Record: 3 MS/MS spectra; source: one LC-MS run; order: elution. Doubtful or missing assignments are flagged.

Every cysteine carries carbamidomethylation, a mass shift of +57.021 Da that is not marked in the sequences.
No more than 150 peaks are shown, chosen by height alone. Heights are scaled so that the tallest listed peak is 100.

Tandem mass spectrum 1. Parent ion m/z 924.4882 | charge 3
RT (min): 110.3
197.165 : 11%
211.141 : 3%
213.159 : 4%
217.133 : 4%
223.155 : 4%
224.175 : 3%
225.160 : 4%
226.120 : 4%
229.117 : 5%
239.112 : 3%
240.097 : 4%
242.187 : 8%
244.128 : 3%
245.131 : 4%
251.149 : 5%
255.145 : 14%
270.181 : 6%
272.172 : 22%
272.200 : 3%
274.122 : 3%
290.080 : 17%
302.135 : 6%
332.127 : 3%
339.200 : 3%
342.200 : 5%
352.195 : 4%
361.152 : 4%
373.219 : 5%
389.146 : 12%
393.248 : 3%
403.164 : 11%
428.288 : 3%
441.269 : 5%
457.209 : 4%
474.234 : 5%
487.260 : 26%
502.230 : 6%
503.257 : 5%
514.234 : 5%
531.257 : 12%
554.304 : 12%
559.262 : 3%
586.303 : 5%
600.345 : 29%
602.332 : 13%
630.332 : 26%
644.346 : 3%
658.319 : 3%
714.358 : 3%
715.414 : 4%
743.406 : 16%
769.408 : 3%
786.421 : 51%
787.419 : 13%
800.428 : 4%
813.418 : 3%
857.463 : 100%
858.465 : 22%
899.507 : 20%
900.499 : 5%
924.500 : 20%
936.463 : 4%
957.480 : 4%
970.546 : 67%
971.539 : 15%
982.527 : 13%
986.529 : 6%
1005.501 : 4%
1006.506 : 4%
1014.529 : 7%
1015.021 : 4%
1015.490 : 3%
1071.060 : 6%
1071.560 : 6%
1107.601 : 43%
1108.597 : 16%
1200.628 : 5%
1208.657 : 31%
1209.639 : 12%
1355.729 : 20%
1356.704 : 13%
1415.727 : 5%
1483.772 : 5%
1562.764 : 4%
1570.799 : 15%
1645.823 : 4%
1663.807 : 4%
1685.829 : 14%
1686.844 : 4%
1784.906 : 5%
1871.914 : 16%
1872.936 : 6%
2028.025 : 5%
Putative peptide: unassigned

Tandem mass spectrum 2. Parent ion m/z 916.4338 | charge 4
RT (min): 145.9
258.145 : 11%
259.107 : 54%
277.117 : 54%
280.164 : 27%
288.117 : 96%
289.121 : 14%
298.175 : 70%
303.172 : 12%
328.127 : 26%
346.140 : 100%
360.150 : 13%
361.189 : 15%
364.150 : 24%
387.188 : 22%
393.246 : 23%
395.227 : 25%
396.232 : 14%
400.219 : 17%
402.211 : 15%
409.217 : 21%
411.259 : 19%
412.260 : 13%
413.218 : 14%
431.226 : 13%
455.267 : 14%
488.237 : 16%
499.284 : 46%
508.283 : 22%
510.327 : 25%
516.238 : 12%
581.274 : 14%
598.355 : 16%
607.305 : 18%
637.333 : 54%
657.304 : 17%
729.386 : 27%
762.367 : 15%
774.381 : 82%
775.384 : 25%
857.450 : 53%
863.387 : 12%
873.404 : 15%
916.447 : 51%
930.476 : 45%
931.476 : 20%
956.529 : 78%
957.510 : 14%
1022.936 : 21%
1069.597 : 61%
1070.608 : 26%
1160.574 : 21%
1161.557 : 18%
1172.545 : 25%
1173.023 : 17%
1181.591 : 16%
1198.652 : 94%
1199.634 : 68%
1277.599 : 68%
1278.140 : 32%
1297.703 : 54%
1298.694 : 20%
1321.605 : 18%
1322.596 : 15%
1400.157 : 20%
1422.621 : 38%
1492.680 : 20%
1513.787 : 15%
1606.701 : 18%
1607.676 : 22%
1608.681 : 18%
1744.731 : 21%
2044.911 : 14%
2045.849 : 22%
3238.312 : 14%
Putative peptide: EFSITDAVPFPISLVWN[+0.9840]HDSEDTEGVHEVFSR at M+2, highly likely
Protein: Heat shock protein 105 kDa (HSPA4L, A0ABI7YCK3)
Peak identities: 259.107 = b2-18 | 277.117 = b2 | 280.164 = internal PIS-18 | 288.117 = internal TDA | 289.121 = internal TDA iso1 | 298.175 = internal PIS | 346.140 = b3-18 | 364.150 = b3 | 387.188 = internal TDAV | 409.217 = y3 | 411.259 = internal PISL | 455.267 = internal PFPI | 508.283 = y4 | 510.327 = internal PISLV | 637.333 = y5 | 774.381 = y6 | 775.384 = y6 iso1 | 863.387 = y15-18^2 | 930.476 = y8 | 931.476 = y8 iso1 | 1022.936 = y17^2 | 1160.574 = y10 | 1172.545 = y20^2 | 1277.599 = y22^2 | 1606.701 = y14

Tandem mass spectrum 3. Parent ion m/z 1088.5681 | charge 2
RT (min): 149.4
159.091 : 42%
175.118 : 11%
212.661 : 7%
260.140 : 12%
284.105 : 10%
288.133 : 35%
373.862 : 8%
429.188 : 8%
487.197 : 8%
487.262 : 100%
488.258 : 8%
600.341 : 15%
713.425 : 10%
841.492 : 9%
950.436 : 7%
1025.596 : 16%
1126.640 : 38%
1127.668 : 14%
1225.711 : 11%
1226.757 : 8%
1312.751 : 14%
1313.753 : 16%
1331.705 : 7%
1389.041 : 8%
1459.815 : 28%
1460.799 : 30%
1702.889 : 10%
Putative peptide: TWWNQFSVTALQLLPTNR at M+1, about even; else TWWN[+0.9840]QFSVTALQLLPTNR, about even; else TWWNQ[+0.9840]FSVTALQLLPTNR, less likely
Protein: Enoyl reductase (ER) domain-containing protein (VAT1, A0ABI7WPM1)
Peak identities (top candidate): 159.091 = Imm-W | 175.118 = y1 | 260.140 = a2 | 288.133 = b2 | 429.188 = internal WNQ | 487.262 = y4 | 600.341 = y5 | 713.425 = y6 | 841.492 = y7 | 1025.596 = y9 | 1126.640 = y10 | 1225.711 = y11 | 1312.751 = y12 | 1313.753 = y12 iso1 | 1459.815 = y13

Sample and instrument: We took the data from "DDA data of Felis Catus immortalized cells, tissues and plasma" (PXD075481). The biological material was derived from Felis catus. Tissue homogenized in 8 M urea, reduced (TCEP), alkylated (iodoacetamide), trypsin digested, C18 cleaned; nanoLC DDA on Q Exactive HF, mostly 4 h gradients, three replicate runs per tissue. Proteins were digested with trypsin. MS instrument: Q Exactive HF | fragmentation: HCD.